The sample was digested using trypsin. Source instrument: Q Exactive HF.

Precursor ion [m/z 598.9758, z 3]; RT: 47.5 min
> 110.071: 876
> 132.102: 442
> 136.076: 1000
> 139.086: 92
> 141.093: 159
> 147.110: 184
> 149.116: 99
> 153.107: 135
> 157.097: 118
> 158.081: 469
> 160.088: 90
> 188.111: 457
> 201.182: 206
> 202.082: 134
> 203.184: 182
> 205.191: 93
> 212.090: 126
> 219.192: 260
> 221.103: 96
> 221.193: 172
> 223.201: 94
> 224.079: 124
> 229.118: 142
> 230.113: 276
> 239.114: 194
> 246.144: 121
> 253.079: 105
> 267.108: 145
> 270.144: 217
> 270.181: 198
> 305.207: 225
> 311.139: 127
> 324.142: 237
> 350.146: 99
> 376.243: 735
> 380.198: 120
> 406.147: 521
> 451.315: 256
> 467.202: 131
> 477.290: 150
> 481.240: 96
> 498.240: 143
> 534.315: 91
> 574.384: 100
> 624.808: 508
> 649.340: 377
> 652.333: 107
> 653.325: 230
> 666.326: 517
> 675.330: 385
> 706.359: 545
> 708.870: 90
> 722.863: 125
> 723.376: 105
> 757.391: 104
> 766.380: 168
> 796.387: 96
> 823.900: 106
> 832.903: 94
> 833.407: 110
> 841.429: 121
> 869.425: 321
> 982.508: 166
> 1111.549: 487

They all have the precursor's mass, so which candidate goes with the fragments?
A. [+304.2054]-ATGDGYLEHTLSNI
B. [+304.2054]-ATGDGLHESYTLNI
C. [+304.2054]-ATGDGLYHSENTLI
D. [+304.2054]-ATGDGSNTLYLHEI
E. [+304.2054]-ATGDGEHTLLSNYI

Option: A; peptide: [+304.2054]-ATGDGYLEHTLSNI. The number of matched b and y ions is 12 for A, 7 for B, 7 for C, 6 for D and 6 for E.

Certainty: firm, 99%
Peak annotations:
110.071,H immonium
132.102,y1
136.076,Y immonium
202.082,internal SN
221.103,internal HT-H2O
229.118,y2-NH3
239.114,internal HT
246.144,y2
267.108,internal EH
376.243,b1
477.290,b2
481.240,internal LEHT
534.315,b3
624.808,b9 2+
649.340,b4
666.326,b10-H2O 2+
675.330,b10 2+
706.359,b5
722.863,b11-H2O 2+
766.380,b12-H2O 2+
823.900,b13-NH3 2+
841.429,a6
869.425,b6
982.508,b7
1111.549,b8